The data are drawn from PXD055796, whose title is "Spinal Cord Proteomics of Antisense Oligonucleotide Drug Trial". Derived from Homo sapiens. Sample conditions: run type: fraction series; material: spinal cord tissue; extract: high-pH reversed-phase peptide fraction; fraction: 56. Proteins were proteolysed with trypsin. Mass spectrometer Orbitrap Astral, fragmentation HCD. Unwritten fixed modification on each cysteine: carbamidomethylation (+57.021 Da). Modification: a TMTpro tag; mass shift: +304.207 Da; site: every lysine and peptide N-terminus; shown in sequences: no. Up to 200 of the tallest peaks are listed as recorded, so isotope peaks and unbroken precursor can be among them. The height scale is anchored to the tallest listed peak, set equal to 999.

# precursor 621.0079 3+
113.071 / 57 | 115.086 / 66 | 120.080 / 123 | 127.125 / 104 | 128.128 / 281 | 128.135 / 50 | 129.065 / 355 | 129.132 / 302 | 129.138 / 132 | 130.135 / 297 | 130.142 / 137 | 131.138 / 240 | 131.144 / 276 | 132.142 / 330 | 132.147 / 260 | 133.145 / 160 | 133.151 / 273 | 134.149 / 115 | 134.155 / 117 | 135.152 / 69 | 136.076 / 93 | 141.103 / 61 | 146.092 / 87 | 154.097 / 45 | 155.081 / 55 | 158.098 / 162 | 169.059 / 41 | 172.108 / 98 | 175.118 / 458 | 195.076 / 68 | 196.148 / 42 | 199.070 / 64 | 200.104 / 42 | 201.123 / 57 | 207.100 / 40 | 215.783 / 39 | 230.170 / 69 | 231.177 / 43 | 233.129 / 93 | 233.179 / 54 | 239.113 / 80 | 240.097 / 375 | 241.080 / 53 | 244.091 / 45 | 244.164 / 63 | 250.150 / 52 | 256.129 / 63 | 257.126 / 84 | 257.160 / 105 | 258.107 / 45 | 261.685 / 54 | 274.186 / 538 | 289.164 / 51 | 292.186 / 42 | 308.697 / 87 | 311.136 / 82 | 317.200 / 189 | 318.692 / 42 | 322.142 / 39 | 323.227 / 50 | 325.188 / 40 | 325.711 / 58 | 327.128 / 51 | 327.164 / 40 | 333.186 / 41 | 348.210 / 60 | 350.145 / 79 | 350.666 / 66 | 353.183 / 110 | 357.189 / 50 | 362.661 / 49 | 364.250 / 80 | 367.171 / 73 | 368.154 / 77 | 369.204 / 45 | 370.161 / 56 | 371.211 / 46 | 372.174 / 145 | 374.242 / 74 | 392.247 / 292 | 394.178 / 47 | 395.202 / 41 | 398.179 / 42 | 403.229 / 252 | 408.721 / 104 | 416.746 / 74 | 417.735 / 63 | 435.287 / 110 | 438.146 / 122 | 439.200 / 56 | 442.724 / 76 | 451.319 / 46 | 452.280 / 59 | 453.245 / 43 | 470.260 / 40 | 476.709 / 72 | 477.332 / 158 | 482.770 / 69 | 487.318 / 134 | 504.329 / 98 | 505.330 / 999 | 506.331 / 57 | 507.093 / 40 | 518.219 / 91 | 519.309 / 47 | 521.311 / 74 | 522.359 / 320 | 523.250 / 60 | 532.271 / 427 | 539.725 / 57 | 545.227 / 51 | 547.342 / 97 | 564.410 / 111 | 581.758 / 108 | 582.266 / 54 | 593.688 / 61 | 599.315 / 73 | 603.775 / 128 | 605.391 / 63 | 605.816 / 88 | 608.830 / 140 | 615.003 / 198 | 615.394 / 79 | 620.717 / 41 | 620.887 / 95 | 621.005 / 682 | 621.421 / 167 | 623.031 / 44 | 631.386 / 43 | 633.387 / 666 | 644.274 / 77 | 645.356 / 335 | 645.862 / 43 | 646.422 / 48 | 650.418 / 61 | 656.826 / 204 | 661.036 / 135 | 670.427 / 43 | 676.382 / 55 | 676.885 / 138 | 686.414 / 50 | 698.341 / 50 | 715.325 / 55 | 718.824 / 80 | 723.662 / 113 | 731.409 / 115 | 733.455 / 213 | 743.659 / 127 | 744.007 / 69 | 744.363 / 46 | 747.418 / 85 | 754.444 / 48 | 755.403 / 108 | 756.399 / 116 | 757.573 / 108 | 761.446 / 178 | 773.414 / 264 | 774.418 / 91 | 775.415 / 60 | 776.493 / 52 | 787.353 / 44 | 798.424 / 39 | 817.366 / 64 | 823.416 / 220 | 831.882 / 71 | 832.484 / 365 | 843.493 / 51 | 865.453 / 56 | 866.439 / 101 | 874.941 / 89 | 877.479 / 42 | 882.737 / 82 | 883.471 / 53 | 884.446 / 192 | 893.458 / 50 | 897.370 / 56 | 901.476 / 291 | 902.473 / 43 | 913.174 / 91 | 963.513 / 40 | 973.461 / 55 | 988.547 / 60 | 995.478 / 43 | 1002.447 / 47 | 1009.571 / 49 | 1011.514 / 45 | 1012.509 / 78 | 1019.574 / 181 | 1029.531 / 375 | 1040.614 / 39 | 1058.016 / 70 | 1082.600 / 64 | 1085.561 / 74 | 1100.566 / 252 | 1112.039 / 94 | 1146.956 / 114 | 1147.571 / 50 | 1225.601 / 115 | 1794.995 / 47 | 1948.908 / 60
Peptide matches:
1. SLQQAQQQLEEVR (confident, 99%)
Elemental formula: C72[13C]7H134N22[15N]2O27
Matched intensity: 51%
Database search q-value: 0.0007
Protein match: Differentially expressed in FDCP 6 homolog (DEF6, Q9H4E7)
Residues whose order the peaks leave open: none
Peak annotations: y1 at 175.12, y2 at 274.19, y3 at 403.23, y4 at 532.27, y5 at 645.36, y6 at 773.41, y7 at 901.48, y8 at 1029.53, y9 at 1100.57, b1 at 392.25, b2 at 505.33, b3 at 633.39, b4 at 761.45, b5 at 832.48, y2-17 at 257.16, y6-18 at 755.40, y7-17 at 884.45, y7-17(2+) at 442.72, y8-18 at 1011.51, y8-17 at 1012.51, y10-18(2+) at 605.82, b2-18 at 487.32, a1 at 364.25, a2 at 477.33, a3 at 605.39, a4 at 733.46, precursor-18(3+) at 615.00, precursor(3+) at 621.01, internal QA-28 at 172.11, internal QA at 200.10, internal QQ at 257.13, internal LEE at 372.17, tag reporter at 127.13, tag reporter at 128.13, tag reporter at 128.14, tag reporter at 129.13, tag reporter at 129.14, tag reporter at 130.14, tag reporter at 130.14, tag reporter at 131.14, tag reporter at 131.14, tag reporter at 132.14, tag reporter at 132.15, tag reporter at 133.15, tag reporter at 133.15, tag reporter at 134.15, tag reporter at 134.16, tag reporter at 135.15, b2+i at 506.33, y6+i at 774.42, y6+2i at 775.42, y7+i at 902.47